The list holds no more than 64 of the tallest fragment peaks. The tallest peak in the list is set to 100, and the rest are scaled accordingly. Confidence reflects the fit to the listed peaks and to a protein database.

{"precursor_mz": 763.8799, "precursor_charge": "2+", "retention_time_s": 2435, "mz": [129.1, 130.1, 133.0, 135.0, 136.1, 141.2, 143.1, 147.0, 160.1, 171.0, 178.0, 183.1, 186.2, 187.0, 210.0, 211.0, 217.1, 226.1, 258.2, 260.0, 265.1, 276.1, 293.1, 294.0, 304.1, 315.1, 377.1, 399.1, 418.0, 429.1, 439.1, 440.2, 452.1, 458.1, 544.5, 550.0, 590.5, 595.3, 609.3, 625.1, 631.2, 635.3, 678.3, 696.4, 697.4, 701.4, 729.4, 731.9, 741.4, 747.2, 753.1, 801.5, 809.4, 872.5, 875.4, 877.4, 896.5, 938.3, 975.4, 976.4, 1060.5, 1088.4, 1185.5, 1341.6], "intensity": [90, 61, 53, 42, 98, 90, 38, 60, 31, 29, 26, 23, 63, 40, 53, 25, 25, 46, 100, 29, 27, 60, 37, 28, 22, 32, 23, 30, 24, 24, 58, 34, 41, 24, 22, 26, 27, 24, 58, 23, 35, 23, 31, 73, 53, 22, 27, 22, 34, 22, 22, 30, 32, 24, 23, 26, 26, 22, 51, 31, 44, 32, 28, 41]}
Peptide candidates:
1) (+57.02)-KGVC(+57.02)ESISGIYEK 40%
2) K(+57.02)GVC(+57.02)ESISGIYEK 30%
Peaks accounted for, taking the likeliest candidate: 129.1 y(1)-H2O | 136.1 imm Y | 147.0 y(1) | 186.2 b(1) | 226.1 b(2)-NH3 | 276.1 y(2) | 439.1 y(3) | 609.3 y(5) | 631.2 b(5) | 696.4 y(6) | 809.4 y(7) | 896.5 y(8) | 975.4 b(9) | 976.4 b(9) M+1 | 1185.5 y(10) | 1341.6 y(12)

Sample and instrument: The protease here was trypsin. Frag. method: HCD. Low-resolution MS/MS; allow 0.5 m/z on fragment masses.